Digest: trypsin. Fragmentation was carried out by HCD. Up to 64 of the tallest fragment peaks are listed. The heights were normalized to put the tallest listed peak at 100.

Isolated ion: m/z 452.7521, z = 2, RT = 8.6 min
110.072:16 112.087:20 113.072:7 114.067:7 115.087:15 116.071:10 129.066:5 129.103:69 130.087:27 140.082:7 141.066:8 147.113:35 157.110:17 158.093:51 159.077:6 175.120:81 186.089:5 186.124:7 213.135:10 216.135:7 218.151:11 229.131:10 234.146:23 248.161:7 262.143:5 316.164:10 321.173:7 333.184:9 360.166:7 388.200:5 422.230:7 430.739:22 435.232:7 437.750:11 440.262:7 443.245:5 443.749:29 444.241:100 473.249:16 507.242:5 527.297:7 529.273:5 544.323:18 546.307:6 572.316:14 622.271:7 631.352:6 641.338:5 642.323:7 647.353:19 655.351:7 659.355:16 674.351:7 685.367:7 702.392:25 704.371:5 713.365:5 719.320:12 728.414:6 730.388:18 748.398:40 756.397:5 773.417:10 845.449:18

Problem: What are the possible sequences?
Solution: RTTNVSAR
Match confidence: very high, 99%

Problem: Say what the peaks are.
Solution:
112.087  imm R-NH3
141.066  int. SA-H2O
157.110  y1-H2O
158.093  y1-NH3
159.077  int. SA
175.120  y1
229.131  y2-NH3
316.164  y3-NH3
321.173  b6-H2O++
333.184  y3
443.749  prec-H2O++
444.241  prec-NH3++
473.249  b4
529.273  y5-NH3
544.323  a5
546.307  y5
572.316  b5
631.352  a6
641.338  b6-H2O
642.323  b6-NH3
647.353  y6
659.355  b6
702.392  a7
713.365  b7-NH3
730.388  b7
748.398  y7

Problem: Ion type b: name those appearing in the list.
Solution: b4, b5, b6 and b7.